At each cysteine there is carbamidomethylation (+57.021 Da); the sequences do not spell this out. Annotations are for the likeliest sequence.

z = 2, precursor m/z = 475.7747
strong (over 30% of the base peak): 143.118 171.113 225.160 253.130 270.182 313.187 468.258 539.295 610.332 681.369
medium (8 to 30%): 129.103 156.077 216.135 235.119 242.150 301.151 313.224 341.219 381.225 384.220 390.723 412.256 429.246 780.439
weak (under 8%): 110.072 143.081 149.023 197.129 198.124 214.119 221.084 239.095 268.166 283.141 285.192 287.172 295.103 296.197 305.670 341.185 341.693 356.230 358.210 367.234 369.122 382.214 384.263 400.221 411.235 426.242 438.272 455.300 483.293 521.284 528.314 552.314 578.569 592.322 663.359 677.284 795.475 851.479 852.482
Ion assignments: 156.077 -> y1 +H, 253.130 -> y2 +P, 381.225 -> y3 +K, 468.258 -> y4 +S, 539.295 -> y5 +A, 610.332 -> y6 +A, 305.670 -> y6^2, 681.369 -> y7 +A, 341.185 -> y7^2, 780.439 -> y8 +V, 390.723 -> y8^2, 851.479 -> y9 +A, 426.242 -> y9^2, 171.113 -> b2 +VA, 270.182 -> b3 +V, 341.219 -> b4 +A, 412.256 -> b5 +A, 483.293 -> b6 +A, 795.475 -> b9 +SKP, 235.119 -> y2-H2O, 521.284 -> y5-H2O, 592.322 -> y6-H2O, 663.359 -> y7-H2O, 552.314 -> b7-H2O, 143.118 -> a2, 313.224 -> a4, 384.263 -> a5, 455.300 -> a6, 143.081 -> internal-AA, 198.124 -> internal-SK-H2O, 214.119 -> internal-AAA, 216.135 -> internal-SK, 242.150 -> internal-AVA, 287.172 -> internal-ASK, 301.151 -> internal-AAAS, 313.187 -> internal-SKP, 358.210 -> internal-AASK, 110.072 -> immonium H
Plausible peptides:
1) VAVAAASKPH: 0.99
Elemental formula: C42H71N13O12 | Calculated monoisotopic mass: 949.5345 Da | Precursor mass error: +0.3 ppm | Share of listed intensity explained: 86% | Bonds covered: 9 of 9 | Protein: Cellular retinoic acid-binding protein 1 (CRABP1, P29762) | Protein positions: 32-41 | Species: Homo sapiens | Neutral mass: 949.535 Da | Order not fixed by the main ion series: none

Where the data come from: Sample organism: Homo sapiens. Tandem mass spectra were obtained by HCD.